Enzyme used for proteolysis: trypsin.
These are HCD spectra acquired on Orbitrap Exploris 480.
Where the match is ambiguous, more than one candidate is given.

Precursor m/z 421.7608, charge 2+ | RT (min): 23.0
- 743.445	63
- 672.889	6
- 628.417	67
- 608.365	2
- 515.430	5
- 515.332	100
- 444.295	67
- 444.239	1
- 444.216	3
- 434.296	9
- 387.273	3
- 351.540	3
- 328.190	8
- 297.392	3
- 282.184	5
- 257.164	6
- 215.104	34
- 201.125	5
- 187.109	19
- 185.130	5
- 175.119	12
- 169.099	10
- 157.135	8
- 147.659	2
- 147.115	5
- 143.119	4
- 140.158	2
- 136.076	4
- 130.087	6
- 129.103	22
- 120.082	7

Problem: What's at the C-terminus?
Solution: R = arginine.

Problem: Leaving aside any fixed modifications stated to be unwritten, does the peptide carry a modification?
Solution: No, none to report.

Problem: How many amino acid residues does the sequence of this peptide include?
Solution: It has 8 residues.

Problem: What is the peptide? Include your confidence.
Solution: VDIAGIVR
Probability correct: 99%

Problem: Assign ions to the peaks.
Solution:
mz,ion
157.135,int(IA-CO)
175.119,y1
185.130,int(IA)
187.109,a2
215.104,b2
257.164,y2-NH3
328.190,b3
387.273,y3
444.295,y4
515.332,y5
628.417,y6
743.445,y7

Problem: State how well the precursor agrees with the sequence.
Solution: That is an error of +5.8 ppm, since the calculated m/z is 421.7584.

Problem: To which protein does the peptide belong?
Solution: 4Fe-4S ferredoxin, iron-sulphur binding, conserved site (DEACI_4128, A0A8S0Y4V7), residues 92 to 99.

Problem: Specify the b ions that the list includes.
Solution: b2 and b3.

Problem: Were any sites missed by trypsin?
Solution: There are none.